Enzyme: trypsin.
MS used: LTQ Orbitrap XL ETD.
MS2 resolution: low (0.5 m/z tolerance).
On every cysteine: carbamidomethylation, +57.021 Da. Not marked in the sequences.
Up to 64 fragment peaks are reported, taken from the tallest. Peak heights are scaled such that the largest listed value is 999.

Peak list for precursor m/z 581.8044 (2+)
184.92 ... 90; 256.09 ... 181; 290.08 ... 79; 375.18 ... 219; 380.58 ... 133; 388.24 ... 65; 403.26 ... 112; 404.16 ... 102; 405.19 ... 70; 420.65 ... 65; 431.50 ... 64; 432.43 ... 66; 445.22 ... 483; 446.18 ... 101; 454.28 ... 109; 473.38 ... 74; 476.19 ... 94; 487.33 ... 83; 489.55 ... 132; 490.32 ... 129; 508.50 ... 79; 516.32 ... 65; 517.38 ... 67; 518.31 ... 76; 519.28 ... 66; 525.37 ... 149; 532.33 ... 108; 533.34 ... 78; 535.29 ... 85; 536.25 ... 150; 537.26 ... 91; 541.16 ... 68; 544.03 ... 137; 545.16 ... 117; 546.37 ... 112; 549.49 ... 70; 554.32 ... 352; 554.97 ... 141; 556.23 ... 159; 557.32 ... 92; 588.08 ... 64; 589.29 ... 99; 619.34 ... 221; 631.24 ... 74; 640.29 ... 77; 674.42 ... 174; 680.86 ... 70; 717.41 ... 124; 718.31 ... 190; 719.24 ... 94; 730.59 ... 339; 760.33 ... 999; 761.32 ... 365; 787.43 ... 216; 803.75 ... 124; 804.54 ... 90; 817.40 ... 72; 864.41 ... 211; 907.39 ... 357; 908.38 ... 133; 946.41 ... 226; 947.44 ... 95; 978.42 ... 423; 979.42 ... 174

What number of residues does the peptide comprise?
Its length is 10 residues.

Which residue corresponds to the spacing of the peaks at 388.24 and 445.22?
The two peaks differ by 56.98; this matches glycine (G), residue mass 57.02.

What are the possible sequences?
IAAFWEGNVR
Reliability: 0.99

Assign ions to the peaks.
y3 = 388.24; y4 = 445.22; y6 = 760.33; y7 = 907.39; y7 2+ = 454.28; y8 = 978.42; y9 2+ = 525.37; b3 = 256.09; b4 = 403.26; b5 = 589.29; b6 = 718.31; y5-H2O = 556.23; y9-H2O 2+ = 516.32; a4 = 375.18; y4 M+1 = 446.18; b6 M+1 = 719.24; y6 M+1 = 761.32; y7 M+1 = 908.38; y8 M+1 = 979.42

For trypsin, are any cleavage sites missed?
No, none.